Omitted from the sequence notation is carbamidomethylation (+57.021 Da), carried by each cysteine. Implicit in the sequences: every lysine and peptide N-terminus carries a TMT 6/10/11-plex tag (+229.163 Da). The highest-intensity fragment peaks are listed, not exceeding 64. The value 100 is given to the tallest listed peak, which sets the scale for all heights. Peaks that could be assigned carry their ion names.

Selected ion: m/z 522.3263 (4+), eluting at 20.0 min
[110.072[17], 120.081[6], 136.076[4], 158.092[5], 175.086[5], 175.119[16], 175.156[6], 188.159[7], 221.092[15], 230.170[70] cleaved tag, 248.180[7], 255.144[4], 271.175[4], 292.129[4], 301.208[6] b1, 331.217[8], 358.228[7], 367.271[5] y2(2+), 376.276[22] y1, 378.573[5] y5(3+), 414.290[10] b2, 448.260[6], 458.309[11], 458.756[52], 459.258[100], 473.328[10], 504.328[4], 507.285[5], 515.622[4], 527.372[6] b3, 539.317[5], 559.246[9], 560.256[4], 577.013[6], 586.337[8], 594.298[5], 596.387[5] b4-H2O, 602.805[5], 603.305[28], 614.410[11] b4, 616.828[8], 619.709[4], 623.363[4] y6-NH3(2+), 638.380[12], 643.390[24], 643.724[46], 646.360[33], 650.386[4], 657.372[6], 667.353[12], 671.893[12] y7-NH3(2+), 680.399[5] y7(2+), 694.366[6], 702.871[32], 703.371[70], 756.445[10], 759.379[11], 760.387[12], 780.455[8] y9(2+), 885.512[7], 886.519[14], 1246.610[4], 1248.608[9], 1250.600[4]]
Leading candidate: ALISLPEREDKK - good
Modifications: only the fixed ones | Molecular formula: C85[13C]12H167N20[15N]3O26 | Monoisotopic mass: 2085.2766 Da | Error: -0.3 ppm | Share of listed intensity explained: 19% | Bonds covered: 8 of 11 | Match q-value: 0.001 | Order taken from the database: P6-E7, R8-D10

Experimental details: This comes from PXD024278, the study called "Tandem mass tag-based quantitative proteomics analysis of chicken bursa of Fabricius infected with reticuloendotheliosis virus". Species: Gallus gallus. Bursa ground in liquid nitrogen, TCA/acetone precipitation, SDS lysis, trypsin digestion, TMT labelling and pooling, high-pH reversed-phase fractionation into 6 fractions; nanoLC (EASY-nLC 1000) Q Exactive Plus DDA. Sample details: strain: specific-pathogen-free chicken; material: bursa of Fabricius; fraction: 5. Proteins were cut into peptides with trypsin. Precursors were fragmented using HCD; instrument: Q Exactive Plus.